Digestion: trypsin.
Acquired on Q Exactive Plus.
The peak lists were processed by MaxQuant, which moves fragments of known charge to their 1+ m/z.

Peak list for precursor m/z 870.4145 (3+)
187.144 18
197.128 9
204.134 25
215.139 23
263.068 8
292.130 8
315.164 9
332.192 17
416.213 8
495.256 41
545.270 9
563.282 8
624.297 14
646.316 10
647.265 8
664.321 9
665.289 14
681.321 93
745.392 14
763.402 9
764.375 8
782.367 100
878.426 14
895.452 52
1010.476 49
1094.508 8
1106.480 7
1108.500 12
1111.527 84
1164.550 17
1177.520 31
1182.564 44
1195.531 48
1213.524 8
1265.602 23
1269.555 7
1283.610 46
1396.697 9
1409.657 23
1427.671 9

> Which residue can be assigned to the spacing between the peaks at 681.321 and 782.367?
The difference is 101.046, which corresponds to threonine (T), residue mass 101.048.

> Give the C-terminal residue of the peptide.
K (lysine).

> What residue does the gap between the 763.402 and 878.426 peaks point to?
It works out to 115.024, which fits aspartate (D) (residue mass 115.027).

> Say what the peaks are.
187.144 [a2] | 197.128 [b2-H2O] | 204.134 [y2] | 215.139 [b2] | 263.068 [internal DM(ox)] | 292.130 [internal YQ] | 315.164 [y3-NH3] | 332.192 [y3] | 416.213 [b5] | 495.256 [y4] | 545.270 [b6-H2O] | 563.282 [b6] | 624.297 [y5] | 646.316 [b7-H2O] | 681.321 [y6] | 745.392 [b8-H2O] | 763.402 [b8] | 782.367 [y7] | 878.426 [b9] | 895.452 [y8] | 1010.476 [y9] | 1094.508 [y10-NH3] | 1108.500 [b11-H2O] | 1111.527 [y10] | 1164.550 [y11-H2O] | 1182.564 [y11] | 1195.531 [b12-H2O] | 1265.602 [y12-H2O] | 1283.610 [y12] | 1396.697 [y13] | 1409.657 [b14-H2O] | 1427.671 [b14]

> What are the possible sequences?
#1 LTGGSFTVDM(ox)TSLTATDLTGEYQGK | 99%

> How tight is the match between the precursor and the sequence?
The computed m/z is 870.4144; the error is therefore +0.1 ppm.